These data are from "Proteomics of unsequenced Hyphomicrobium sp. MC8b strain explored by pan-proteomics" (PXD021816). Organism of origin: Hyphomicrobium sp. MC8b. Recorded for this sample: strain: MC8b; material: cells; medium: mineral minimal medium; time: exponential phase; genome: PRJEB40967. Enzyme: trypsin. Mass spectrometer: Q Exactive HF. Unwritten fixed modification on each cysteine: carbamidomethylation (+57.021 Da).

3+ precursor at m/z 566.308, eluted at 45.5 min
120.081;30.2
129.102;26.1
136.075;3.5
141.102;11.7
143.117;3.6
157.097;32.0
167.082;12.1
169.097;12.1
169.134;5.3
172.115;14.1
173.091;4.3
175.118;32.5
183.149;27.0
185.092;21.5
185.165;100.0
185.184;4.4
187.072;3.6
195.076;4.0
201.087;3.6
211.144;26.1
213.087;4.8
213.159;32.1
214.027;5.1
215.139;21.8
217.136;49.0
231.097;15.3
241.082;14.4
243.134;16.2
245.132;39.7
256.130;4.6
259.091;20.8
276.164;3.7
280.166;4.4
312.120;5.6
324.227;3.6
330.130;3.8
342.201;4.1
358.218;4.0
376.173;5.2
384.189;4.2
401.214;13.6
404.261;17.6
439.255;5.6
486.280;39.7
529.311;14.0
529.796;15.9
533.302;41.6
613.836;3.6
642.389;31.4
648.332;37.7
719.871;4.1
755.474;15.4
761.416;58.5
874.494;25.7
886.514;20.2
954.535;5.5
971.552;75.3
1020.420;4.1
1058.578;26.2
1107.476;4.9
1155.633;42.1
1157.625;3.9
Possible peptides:
1. VLEEAPSPLLDEKTR (prob. 99%)
PTMs: none
Monoisotopic mass: 1695.9043 Da
Matched intensity: 72%
Backbone bonds with an ion: 13 of 14
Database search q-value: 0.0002
Observed mass: 1695.902 Da
Explained peaks:
120.081;30.2 "n/a"
129.102;26.1 "n/a"
136.075;3.5 "n/a"
141.102;11.7 "internal AP-CO"
143.117;3.6 "n/a"
157.097;32.0 "internal PS-CO"
167.082;12.1 "internal PS-H2O"
169.097;12.1 "internal AP"
169.134;5.3 "n/a"
172.115;14.1 "n/a"
173.091;4.3 "internal EA-CO"
175.118;32.5 "y1"
183.149;27.0 "internal PL-CO"
185.092;21.5 "internal PS"
185.165;100.0 "a2"
185.184;4.4 "n/a"
187.072;3.6 "n/a"
195.076;4.0 "n/a"
201.087;3.6 "internal EA"
211.144;26.1 "internal PL"
213.087;4.8 "n/a"
213.159;32.1 "b2"
214.027;5.1 "n/a"
215.139;21.8 "internal LE-CO"
217.136;49.0 "n/a"
231.097;15.3 "internal EE-CO"
241.082;14.4 "internal EE-H2O"
243.134;16.2 "internal LE"
245.132;39.7 "n/a"
256.130;4.6 "internal APS"
259.091;20.8 "internal EE"
276.164;3.7 "y2"
280.166;4.4 "n/a"
312.120;5.6 "internal EEA-H2O"
324.227;3.6 "internal PLL"
330.130;3.8 "internal EEA"
342.201;4.1 "b3"
358.218;4.0 "n/a"
376.173;5.2 "n/a"
384.189;4.2 "n/a"
401.214;13.6 "n/a"
404.261;17.6 "y3"
439.255;5.6 "internal PLLD"
486.280;39.7 "y8++"
529.311;14.0 "n/a"
529.796;15.9 "y9++"
533.302;41.6 "y4"
613.836;3.6 "y11++"
642.389;31.4 "n/a"
648.332;37.7 "y5"
719.871;4.1 "n/a"
755.474;15.4 "n/a"
761.416;58.5 "y6"
874.494;25.7 "y7"
886.514;20.2 "n/a"
954.535;5.5 "y8-NH3"
971.552;75.3 "y8"
1020.420;4.1 "n/a"
1058.578;26.2 "y9"
1107.476;4.9 "n/a"
1155.633;42.1 "y10"
1157.625;3.9 "n/a"